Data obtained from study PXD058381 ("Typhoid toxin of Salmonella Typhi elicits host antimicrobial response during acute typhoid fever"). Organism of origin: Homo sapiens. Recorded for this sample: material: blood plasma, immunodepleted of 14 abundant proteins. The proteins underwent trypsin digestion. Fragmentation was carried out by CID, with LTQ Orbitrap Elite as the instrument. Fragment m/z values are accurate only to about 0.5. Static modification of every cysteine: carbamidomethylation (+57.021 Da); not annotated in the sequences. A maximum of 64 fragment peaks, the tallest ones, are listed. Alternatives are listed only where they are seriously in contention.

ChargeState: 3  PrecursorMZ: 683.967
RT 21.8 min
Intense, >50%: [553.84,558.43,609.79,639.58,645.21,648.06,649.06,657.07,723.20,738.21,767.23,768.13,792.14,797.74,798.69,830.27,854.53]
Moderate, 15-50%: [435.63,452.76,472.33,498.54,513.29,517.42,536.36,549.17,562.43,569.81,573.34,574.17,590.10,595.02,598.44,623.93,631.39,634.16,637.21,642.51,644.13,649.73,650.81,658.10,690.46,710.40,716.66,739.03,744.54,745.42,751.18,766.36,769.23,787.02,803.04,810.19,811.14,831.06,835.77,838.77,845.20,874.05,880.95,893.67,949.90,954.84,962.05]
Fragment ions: 517.42 = y5+, 631.39 = y6+, 744.54 = y7+, 767.23 = b15++, 854.53 = b17++, 880.95 = b18-H2O++, 710.40 = b14++ or b7-H2O+
Possible identities:
- SYSESSSTSSSESLNSSAPR - 90%
Mods: none
Chemical formula: C80H128N24O39
Calculated monoisotopic mass: 2048.8771 Da
Explained intensity: 10%
Organism: Homo sapiens
Neutral mass: 2048.879 Da
Order taken from the database: S1-S13, A18-R20